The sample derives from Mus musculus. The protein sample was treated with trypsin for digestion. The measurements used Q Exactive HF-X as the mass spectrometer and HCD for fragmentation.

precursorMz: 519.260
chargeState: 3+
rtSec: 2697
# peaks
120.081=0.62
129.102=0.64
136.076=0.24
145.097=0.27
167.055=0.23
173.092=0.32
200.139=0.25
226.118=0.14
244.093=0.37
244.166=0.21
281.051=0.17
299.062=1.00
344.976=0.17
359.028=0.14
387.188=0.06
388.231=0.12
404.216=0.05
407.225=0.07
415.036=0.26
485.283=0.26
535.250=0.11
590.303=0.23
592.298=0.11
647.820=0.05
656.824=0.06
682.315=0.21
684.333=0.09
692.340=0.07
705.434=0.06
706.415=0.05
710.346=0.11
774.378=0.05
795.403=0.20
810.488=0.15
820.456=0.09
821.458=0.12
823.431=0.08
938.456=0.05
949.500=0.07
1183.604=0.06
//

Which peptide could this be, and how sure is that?
ATAESFEDGLKYPK - high

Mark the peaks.
120.081 -> immonium F, 129.102 -> y1-18, 136.076 -> immonium Y, 145.097 -> a2, 173.092 -> b2, 226.118 -> b3-18, 244.166 -> y2, 407.225 -> y3, 592.298 -> y10^2, 647.820 -> y11-18^2, 656.824 -> y11^2, 692.340 -> y12^2, 705.434 -> y6, 820.456 -> y7, 949.500 -> y8, 1183.604 -> y10

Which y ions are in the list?
y2, y3, y6, y7, y8, y10, y11 and y12.

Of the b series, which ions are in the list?
b2.